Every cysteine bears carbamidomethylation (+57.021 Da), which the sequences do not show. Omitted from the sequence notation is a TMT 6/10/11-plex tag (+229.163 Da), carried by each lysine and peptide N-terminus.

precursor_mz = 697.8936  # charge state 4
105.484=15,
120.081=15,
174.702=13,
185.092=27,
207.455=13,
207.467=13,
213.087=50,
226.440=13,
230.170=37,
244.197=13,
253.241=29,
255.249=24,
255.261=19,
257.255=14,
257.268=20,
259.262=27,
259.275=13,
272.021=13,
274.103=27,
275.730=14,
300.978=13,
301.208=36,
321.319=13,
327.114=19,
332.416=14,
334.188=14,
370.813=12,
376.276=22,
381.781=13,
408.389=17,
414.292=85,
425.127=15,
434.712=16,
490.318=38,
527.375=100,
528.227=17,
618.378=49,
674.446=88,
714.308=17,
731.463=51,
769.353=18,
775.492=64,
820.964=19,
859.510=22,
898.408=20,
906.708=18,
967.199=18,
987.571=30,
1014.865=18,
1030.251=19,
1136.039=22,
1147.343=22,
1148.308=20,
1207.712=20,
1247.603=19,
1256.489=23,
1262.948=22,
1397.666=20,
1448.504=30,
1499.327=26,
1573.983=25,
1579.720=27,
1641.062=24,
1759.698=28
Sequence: AIIFTPDLSDALADVASQIQNK, probability 90%
Molecular formula: C119[13C]8H208N28[15N]2O39; Theoretical neutral mass: 2787.5424 Da; Mass error: +1.0 ppm; Explained intensity: 40%; Backbone bonds with an ion: 10 of 21; From protein: Very long-chain fatty acid transport protein (MGAL_10B004776, A0A8B6EA75); Organism: Mytilus galloprovincialis
Annotation:
120.081 → F immonium
230.170 → cleaved tag
274.103 → internal-SDA
301.208 → b1
376.276 → y1
414.292 → b2
490.318 → y2
527.375 → b3
528.227 → internal-PDLSD
618.378 → y3
674.446 → b4
731.463 → y4
775.492 → b5
987.571 → b7

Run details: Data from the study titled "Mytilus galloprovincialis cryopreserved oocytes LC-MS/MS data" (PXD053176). Sample species: Mytilus galloprovincialis. The proteins were cleaved with trypsin. Data acquired on LTQ Orbitrap Elite.